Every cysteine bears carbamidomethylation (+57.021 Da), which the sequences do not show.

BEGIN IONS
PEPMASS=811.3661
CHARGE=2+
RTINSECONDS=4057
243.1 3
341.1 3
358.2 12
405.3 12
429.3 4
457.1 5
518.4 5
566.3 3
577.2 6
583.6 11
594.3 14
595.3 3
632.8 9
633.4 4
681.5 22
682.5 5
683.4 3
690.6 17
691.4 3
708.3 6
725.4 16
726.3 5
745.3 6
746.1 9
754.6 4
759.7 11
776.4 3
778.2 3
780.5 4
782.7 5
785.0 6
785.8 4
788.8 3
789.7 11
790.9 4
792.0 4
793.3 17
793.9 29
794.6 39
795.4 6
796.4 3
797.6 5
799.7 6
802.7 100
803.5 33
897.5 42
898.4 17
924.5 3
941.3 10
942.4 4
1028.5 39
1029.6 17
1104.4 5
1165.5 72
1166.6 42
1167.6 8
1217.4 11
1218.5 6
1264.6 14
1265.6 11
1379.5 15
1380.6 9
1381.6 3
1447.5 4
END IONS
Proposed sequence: NQDVHMSEYITER
Probability: 0.99
Runners-up: -
Modifications: none; Formula: C67H104N20O25S; Monoisotopic mass: 1620.7202 Da; Bond coverage: 9 of 12; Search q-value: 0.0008; From protein: MAP kinase kinase PBS2 (PBS2, P08018); Position in protein: 628-640; Protein's organism: Saccharomyces cerevisiae; Neutral mass: 1620.718 Da
Identified fragments: b2 = 243.1; b3-NH3 = 341.1; b3 = 358.2; y3 = 405.3; a4 = 429.3; b4 = 457.1; y4 = 518.4; a5 = 566.3; b5-NH3 = 577.2; y9++ = 583.6; b5 = 594.3; b5 isotope = 595.3; y10++ = 632.8; y5 or y11-H2O++ = 681.5; y11++ = 690.6; b6-NH3 = 708.3; b6 = 725.4; b6 isotope = 726.3; y12++ = 754.6; precursor-H2O++ = 802.7; y7 = 897.5; y7 isotope = 898.4; b8-NH3 = 924.5; b8 = 941.3; b8 isotope = 942.4; y8 = 1028.5; y8 isotope = 1029.6; b9 = 1104.4; y9 = 1165.5; y9 isotope = 1166.6; b10 = 1217.4; b10 isotope = 1218.5; y10 = 1264.6; y10 isotope = 1265.6; y11 = 1379.5; y11 isotope = 1380.6

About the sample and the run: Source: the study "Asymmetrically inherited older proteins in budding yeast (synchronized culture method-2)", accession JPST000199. The sample comes from Saccharomyces cerevisiae. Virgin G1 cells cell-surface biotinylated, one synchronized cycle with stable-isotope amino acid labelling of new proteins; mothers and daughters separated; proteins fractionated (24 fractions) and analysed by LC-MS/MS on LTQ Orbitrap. Sample conditions: run type: fraction series; material: mother cells; time: one synchronized cell cycle from virgin G1 cells; fraction: 5. Enzyme used for proteolysis: trypsin. The instrument was LTQ Orbitrap. MS2 resolution: low (0.5 m/z tolerance).